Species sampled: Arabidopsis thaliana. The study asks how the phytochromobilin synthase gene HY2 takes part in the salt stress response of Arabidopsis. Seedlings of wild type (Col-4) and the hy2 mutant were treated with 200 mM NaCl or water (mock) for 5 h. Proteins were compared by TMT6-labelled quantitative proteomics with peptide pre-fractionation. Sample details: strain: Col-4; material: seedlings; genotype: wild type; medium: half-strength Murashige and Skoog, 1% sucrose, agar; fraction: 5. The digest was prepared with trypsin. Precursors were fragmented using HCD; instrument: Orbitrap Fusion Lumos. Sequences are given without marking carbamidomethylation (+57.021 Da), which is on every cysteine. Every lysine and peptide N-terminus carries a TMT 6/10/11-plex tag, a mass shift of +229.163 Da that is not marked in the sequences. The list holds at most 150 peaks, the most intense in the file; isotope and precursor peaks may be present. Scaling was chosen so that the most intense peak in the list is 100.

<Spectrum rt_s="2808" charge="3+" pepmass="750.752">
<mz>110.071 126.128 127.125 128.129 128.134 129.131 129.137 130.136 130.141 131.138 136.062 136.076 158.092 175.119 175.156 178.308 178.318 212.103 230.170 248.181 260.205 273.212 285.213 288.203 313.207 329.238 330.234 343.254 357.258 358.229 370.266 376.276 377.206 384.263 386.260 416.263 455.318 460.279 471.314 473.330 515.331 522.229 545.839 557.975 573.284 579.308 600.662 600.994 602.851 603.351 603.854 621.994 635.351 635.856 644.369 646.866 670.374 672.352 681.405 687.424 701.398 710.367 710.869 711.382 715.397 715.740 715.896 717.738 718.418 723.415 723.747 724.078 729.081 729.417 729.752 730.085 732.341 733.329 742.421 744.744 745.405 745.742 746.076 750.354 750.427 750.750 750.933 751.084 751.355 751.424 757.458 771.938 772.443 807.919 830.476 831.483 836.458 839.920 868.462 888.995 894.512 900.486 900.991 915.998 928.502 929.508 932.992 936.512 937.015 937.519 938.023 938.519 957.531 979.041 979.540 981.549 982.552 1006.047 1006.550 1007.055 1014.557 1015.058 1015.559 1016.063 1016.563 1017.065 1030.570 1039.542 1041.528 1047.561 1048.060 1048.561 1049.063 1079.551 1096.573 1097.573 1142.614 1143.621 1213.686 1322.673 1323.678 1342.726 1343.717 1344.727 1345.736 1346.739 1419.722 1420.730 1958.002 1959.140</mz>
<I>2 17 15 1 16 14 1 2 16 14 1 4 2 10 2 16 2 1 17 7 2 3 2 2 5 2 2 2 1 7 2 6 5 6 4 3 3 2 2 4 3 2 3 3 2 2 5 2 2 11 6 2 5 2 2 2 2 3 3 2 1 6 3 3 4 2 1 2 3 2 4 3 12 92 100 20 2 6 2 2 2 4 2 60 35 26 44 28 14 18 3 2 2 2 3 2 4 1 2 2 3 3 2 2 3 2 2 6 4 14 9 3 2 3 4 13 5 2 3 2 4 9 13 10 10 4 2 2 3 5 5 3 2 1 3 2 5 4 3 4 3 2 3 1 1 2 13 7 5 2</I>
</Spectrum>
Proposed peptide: M[+15.9949]PKPPEDSHLEQIVR - 99%
Elemental formula: C93[13C]8H166N24[15N]2O29S | Monoisotopic mass: 2249.2244 Da | Bond coverage: 11 of 14 | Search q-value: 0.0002 | Measured neutral mass: 2249.234 Da
Annotated peaks: 175.119 = y1, 515.331 = y4, 644.369 = y5, 757.458 = y6, 894.512 = y7, 981.549 = y8, 1096.573 = y9, 1322.673 = y11, 1419.722 = y12, 710.367 = y12²⁺, 888.995 = y13²⁺, 937.519 = y14²⁺, 377.206 = b1, 416.263 = b3²⁺, 635.351 = b7²⁺, 868.462 = b11²⁺, 158.092 = y1-NH3, 1079.551 = y9-NH3, 729.417 = precursor-CH4SO³⁺, 744.744 = precursor-H2O³⁺, 750.750 = precursor³⁺, 110.071 = Imm-H, 230.170 = intact tag, 126.128 = reporter, 127.125 = reporter, 128.129 = reporter, 128.134 = reporter, 129.131 = reporter, 129.137 = reporter, 130.136 = reporter, 130.141 = reporter, 131.138 = reporter, 635.856 = b7²⁺ M+1, 710.869 = y12²⁺ M+1, 729.752 = precursor-CH4SO³⁺ M+1, 730.085 = precursor-CH4SO³⁺ M+2, 751.084 = precursor³⁺ M+1, 751.424 = precursor³⁺ M+2, 938.023 = y14²⁺ M+1, 938.519 = y14²⁺ M+2, 982.552 = y8 M+1, 1097.573 = y9 M+1, 1323.678 = y11 M+1, 1420.730 = y12 M+1